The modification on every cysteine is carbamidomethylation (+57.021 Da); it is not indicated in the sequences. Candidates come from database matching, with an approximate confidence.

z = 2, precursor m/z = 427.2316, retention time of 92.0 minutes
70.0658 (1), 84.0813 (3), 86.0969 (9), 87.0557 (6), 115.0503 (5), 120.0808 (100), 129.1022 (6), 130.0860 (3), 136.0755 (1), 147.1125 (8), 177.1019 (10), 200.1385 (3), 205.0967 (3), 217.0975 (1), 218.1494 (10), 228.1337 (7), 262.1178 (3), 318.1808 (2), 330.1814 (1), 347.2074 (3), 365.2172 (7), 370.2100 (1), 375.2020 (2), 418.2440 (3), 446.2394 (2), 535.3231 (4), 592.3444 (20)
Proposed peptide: GGFGGLFAK
Estimated confidence: 0.99
Other contenders: none
Elemental formula: C41H60N10O10 | Calculated monoisotopic mass: 852.4494 Da | Precursor error: -0.9 ppm | Intensity explained: 96% | Bond coverage: 6 of 8 | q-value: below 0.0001 | Residues the ladder does not order: G5-L6
Marked peaks: 84.0813 (immonium K-NH3) | 86.0969 (immonium L/I) | 87.0557 (a2) | 115.0503 (b2) | 120.0808 (immonium F) | 129.1022 (y1-H2O) | 130.0860 (y1-NH3) | 147.1125 (y1) | 177.1019 (internal GF-CO) | 200.1385 (y2-H2O) | 205.0967 (internal GF) | 218.1494 (y2) | 228.1337 (internal GGL) | 262.1178 (b3) | 318.1808 (internal GLF) | 347.2074 (y3-H2O) | 365.2172 (y3) | 370.2100 (y7²⁺) | 375.2020 (internal FGGL) | 535.3231 (y5) | 592.3444 (y6)

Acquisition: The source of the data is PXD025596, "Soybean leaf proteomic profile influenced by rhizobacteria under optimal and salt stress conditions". This one is from Glycine max. Recorded for this sample: material: leaf; setting: growth chamber, vermiculite; time: 28 days after planting. The protein sample was treated with trypsin for digestion. Spectra from Q Exactive HF.